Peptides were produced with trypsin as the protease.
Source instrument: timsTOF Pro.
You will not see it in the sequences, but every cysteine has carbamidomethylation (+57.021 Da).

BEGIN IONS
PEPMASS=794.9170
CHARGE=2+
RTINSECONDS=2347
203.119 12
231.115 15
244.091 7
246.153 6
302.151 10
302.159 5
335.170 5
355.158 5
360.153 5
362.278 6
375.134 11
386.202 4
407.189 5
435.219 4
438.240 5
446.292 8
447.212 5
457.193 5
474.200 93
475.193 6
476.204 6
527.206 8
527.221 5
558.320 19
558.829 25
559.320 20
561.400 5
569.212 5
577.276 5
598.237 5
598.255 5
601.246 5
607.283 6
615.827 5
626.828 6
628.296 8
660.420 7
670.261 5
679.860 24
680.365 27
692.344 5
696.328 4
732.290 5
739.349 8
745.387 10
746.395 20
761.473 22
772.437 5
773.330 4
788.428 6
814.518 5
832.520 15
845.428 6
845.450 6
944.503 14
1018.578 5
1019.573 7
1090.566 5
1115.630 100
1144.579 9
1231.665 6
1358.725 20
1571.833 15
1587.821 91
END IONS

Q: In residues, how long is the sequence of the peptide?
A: Residue count: 16.

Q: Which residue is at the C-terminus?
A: Lysine, written K.

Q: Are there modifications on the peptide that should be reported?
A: No modifications to list.

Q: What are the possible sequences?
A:
* VMAGDPDAATTLSVLK | 0.99

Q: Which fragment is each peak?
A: y11 (1115.630); b5 (474.200); y14²⁺ 13C (680.365); y14²⁺ (679.860); y7 (761.473); y14 (1358.725); y11²⁺ (558.320); y8 (832.520); b2 (231.115); a2 (203.119); int. MAGD (375.134); y15²⁺ (745.387); b3 (302.151); y4 (446.292); int. AGD (244.091); y6 (660.420); int. PDAA (355.158); y12²⁺ (615.827); y8-H2O (814.518); y10 (1018.578)